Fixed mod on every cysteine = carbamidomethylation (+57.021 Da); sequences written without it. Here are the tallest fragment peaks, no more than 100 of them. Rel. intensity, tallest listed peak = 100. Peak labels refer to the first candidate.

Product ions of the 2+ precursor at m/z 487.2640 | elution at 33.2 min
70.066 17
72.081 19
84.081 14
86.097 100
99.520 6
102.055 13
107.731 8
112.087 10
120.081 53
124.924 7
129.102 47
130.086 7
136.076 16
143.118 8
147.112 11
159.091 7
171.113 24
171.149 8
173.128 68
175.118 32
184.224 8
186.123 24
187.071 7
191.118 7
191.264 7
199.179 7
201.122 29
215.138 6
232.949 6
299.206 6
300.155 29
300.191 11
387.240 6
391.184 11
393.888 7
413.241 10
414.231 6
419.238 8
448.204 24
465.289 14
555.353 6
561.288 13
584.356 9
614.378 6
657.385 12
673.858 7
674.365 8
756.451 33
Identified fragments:
y3 +KDE: 391.184
y4 +G: 448.204
y5 +I: 561.288
y6 +L: 674.365
b2 +LG: 171.113
b3 +E: 300.155
b4 +L: 413.241
a2: 143.118
IGK internal: 299.206
imm. K-NH3: 84.081
imm. L/I: 86.097
imm. E: 102.055
Peptide call: LGELIGKDE [high, 99%]
Monoisotopic mass: 972.5128 Da | Precursor mass error: +0.7 ppm | Explained intensity: 32% | Measured neutral mass: 972.513 Da

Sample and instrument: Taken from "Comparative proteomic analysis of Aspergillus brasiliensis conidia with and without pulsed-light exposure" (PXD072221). Organism: Aspergillus brasiliensis CBS 101740. Recorded for this sample: strain: CBS 101740; material: conidia; treatment: untreated control; dose: 0 J/cm2. Digestion protease: trypsin. Acquired on Q Exactive HF.